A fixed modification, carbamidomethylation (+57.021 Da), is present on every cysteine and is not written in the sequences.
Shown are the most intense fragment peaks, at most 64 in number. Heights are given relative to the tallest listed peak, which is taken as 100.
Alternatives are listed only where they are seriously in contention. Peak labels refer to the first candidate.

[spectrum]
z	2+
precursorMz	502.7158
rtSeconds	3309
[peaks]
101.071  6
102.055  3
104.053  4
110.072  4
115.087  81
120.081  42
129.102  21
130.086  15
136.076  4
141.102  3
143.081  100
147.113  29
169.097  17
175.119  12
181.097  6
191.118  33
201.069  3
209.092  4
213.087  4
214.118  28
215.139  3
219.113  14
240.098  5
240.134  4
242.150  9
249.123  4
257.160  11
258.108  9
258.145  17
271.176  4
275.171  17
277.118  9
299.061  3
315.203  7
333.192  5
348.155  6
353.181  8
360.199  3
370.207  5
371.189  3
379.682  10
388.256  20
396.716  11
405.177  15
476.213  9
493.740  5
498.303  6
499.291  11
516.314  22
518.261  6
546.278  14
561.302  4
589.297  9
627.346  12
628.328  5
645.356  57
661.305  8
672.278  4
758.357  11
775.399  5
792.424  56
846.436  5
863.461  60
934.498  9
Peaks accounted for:
| m/z | ion |
|---|---|
| 175.119 | y1 |
| 360.199 | y3 |
| 546.278 | y4 |
| 661.305 | y5 |
| 758.357 | y6 |
| 379.682 | y6^2+ |
| 101.071 | imm. Q |
| 104.053 | imm. M |
Leading candidate: MDPDWGQR
Posterior probability: 0.90
PTMs: none; Theoretical neutral mass: 1003.4182 Da; Error: -1.1 ppm; Bonds covered: 5 of 7; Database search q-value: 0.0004; Protein match: Phospholipid transfer protein C2CD2L (C2cd2l, Q80X80); Protein positions: 1-8; Protein's organism: Mus musculus; Order taken from the database: M1-D2, G6-Q7
Likely interfering peptide: AAAFEQLQK/2 at m/z 503.27, with b2 143.081, y1 147.113, b3 214.118, y2 275.171, y3 388.256, y4 516.314, y5 645.356, y6 792.424, y7 863.461, y8 934.498

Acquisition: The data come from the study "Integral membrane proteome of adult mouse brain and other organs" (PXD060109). The sample under study is from Mus musculus. The sample: genotype: wild type; material: forebrain; extract: integral membrane fraction (carbonate-extracted); time: adult. Digested with trypsin.